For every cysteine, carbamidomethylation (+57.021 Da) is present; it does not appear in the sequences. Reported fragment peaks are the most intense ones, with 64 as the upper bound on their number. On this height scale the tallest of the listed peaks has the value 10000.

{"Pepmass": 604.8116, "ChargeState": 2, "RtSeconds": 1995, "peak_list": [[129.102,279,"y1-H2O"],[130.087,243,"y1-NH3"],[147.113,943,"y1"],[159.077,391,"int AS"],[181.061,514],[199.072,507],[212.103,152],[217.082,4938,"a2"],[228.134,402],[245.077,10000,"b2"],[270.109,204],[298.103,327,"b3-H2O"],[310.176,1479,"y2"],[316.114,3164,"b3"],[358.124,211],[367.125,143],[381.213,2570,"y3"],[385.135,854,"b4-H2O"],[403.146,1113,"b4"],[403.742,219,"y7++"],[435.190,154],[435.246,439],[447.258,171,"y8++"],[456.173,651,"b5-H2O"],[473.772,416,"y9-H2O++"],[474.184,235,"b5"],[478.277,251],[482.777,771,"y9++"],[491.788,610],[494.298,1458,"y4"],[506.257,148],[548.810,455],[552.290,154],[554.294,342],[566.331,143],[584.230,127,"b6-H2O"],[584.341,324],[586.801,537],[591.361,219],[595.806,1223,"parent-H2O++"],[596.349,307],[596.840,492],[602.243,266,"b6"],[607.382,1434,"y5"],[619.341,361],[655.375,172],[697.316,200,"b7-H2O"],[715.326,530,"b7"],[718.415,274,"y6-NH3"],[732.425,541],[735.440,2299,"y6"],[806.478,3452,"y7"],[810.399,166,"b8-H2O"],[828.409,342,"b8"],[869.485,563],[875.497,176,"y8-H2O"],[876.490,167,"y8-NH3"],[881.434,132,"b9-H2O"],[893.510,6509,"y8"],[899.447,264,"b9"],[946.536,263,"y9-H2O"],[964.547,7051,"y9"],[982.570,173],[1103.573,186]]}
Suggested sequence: DEASAQLLAYK
Confidence: 0.99
Explained intensity: 86% | Bond coverage: 9 of 10 | Residues whose order the peaks leave open: D1-E2

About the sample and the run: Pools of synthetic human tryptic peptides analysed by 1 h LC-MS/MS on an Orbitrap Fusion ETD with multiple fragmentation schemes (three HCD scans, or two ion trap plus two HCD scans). Conditions of this sample: run type: standard. MS/MS fragmentation: HCD. Material: synthetic peptides.